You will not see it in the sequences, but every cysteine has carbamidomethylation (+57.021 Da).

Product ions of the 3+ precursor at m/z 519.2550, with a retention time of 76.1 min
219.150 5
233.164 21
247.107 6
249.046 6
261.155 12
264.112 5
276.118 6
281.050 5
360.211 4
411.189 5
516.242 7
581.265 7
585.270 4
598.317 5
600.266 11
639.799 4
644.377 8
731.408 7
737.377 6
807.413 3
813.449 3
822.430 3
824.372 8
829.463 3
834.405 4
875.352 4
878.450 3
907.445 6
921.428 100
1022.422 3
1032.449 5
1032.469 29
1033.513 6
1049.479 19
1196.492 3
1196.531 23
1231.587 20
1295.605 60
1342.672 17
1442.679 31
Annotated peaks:
921.428 y7
1295.605 y10
1442.679 y11
1196.531 y9
233.164 a2
1231.587 y10-64
1049.479 y8
261.155 b2
824.372 y6
516.242 y8-18^2
1032.449 y8-17
639.799 y10-17^2
Call: LFVM(ox)QPSHFYDR
Match confidence: almost certain, 99%
PTMs: oxidation on M4
Elemental formula: C72H102N18O19S
Share of listed intensity explained: 64%
Source protein: NADH dehydrogenase [ubiquinone] 1 beta subcomplex subunit 5, mitochondrial (ndufb5.L, Q8AVD8)
Residues: 51-62
Protein's organism: Xenopus laevis
Observed mass: 1554.743 Da
Residues whose order the peaks leave open: S7-R12

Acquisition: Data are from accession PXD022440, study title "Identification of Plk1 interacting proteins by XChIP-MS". Sample source (organism): Xenopus laevis. The study asks which chromatin-bound and nuclear proteins interact with Polo-like kinase 1 during unperturbed DNA replication in Xenopus egg extracts. Sperm nuclei replicated in extract for 15 or 60 minutes were cross-linked, their chromatin was sheared, and it was immunoprecipitated with anti-Plk1 or pre-immune control serum before shotgun proteomics. The sample: material: chromatin immunoprecipitate from sperm nuclei replicated in egg extract; extract: formaldehyde cross-linked chromatin immunoprecipitation, in-gel tryptic digest. Proteins were cut into peptides with trypsin. Recorded on TripleTOF 4600.